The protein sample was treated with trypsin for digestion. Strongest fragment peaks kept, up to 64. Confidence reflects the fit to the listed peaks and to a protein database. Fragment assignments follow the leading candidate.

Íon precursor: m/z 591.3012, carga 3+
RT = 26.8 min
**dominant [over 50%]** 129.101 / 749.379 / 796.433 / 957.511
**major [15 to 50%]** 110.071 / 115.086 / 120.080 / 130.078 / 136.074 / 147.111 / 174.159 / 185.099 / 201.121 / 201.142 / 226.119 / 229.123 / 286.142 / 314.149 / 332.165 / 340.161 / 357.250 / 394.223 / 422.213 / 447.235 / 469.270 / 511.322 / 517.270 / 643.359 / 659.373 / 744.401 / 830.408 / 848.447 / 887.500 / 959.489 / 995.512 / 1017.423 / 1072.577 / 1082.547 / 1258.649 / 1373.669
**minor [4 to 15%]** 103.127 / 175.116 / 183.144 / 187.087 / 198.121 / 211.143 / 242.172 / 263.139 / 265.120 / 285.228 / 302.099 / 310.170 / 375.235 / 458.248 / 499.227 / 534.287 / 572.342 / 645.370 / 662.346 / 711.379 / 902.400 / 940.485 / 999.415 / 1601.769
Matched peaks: {"110.07": "immonium H", "129.10": "y1-H2O+", "136.07": "immonium Y", "147.11": "y1+", "286.14": "b3+", "302.10": "int DGE", "357.25": "y3+", "572.34": "y5+", "659.37": "y6+", "796.43": "y7+", "959.49": "y8+", "1072.58": "y9+", "1258.65": "y11+", "1373.67": "y12+", "1601.77": "y14+"}
Shortlist:
* IGDIDGELYHSSQPLK (0.99)
Theoretical neutral mass: 1770.8788 Da
Matched intensity: 36%
Cleavages seen: 11 of 15
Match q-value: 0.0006